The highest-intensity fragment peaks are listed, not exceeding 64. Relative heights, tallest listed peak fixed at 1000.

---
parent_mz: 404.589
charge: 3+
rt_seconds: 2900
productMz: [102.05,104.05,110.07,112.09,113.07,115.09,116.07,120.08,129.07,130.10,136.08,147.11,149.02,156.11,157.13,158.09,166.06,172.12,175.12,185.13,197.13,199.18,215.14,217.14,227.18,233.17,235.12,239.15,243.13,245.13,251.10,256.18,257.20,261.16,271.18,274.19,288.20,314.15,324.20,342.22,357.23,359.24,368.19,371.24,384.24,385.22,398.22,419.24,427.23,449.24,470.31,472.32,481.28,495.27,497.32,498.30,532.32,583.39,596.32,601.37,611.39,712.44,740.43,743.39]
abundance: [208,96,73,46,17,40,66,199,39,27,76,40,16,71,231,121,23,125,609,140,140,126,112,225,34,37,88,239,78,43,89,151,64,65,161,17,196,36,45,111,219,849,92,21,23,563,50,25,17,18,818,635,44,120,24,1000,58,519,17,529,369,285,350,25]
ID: VRELIEIAIR, confident
PTMs: none | Elemental formula: C54H98N16O15 | Calculated monoisotopic mass: 1210.7398 Da | Bond coverage: 8 of 9 | Precursor neutral mass: 1210.745 Da | Residues whose order the peaks leave open: V1-R2
Annotated peaks: 112.09 (immonium R-NH3) | 157.13 (int IA-CO) | 158.09 (y1-NH3) | 175.12 (y1) | 185.13 (int IA) | 199.18 (int LI-CO) | 215.14 (int EL-CO) | 227.18 (int LI) | 239.15 (b2-NH3) | 243.13 (int EL) | 256.18 (b2) | 271.18 (y2-NH3) | 288.20 (y2) | 342.22 (y3-NH3) | 357.23 (a3) | 359.24 (y3) | 368.19 (b3-NH3) | 385.22 (b3) | 470.31 (a4) | 472.32 (y4) | 481.28 (b4-NH3) | 498.30 (b4) | 583.39 (a5) | 601.37 (y5) | 611.39 (b5) | 712.44 (a6) | 740.43 (b6)
Probably mixed in: MILLFTPHNK, charge 3, m/z 405.23; its peaks: 147.11 (y1) | 245.13 (b2) | 261.16 (y2) | 398.22 (y3) | 495.27 (y4) | 596.32 (y5) | 743.39 (y6)

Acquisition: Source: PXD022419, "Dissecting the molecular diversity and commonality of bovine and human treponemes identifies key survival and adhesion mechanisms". Recorded for this sample: material: cell pellet. The digest was prepared with trypsin. Note that the instrument was Q Exactive.